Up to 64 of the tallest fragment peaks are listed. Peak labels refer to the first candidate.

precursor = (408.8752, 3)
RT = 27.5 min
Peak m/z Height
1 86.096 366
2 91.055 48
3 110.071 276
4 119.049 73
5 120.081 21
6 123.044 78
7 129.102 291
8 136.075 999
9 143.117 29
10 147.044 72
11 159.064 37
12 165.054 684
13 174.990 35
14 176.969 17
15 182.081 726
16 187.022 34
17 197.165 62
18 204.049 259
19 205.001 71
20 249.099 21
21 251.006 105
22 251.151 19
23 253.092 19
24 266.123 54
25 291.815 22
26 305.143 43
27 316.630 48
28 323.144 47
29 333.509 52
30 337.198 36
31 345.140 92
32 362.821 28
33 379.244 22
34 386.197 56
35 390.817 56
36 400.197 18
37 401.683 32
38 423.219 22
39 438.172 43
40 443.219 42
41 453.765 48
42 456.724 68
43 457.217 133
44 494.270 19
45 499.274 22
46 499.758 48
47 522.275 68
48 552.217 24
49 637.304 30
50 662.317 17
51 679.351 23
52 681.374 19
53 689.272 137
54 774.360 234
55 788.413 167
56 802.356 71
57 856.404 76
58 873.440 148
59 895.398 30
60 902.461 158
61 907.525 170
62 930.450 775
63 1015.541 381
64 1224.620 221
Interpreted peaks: 86.10 -> L/I immonium, 110.07 -> H immonium, 136.08 -> Y immonium, 182.08 -> y1, 251.15 -> int(IH), 253.09 -> int(HD), 266.12 -> int(QH), 323.14 -> int(GQH), 379.24 -> b3, 400.20 -> b7-NH3++, 438.17 -> int(HDGQ), 456.72 -> b9-H2O++, 457.22 -> b9-NH3++, 494.27 -> b4, 522.28 -> b10++, 662.32 -> b6-NH3, 679.35 -> b6, 856.40 -> b8-NH3, 873.44 -> b8, 902.46 -> a9, 930.45 -> b9
Peptide: KIHDGQHGGIY
Certainty: near certain, 99%
Modified residues: none
Theoretical neutral mass: 1223.6047 Da
Precursor error: -0.8 ppm
Share of listed intensity explained: 50%
Cleavages seen: 6 of 10
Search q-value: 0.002

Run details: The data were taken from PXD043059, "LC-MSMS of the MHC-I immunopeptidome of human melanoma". Species of origin: Homo sapiens. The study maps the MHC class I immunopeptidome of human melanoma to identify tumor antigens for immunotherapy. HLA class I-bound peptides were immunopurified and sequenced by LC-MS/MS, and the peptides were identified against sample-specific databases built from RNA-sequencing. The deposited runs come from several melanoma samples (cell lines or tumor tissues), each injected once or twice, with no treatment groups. Conditions of this sample: extract: MHC class I immunoprecipitated peptides. Digestion: none; peptides measured without protease treatment. Instrument used: orbitrap.